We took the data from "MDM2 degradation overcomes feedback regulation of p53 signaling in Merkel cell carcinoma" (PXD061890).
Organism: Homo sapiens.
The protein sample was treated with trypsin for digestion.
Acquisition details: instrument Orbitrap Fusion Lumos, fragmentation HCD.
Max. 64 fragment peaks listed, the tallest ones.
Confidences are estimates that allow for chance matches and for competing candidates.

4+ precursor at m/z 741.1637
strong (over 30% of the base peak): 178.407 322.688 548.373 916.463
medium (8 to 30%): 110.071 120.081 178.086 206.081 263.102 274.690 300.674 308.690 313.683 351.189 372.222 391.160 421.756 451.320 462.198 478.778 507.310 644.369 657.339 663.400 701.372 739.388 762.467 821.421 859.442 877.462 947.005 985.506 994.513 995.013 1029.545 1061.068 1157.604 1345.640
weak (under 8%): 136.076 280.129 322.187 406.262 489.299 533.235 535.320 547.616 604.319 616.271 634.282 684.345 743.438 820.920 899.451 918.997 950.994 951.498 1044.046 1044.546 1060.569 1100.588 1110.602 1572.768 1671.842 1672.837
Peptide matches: not identified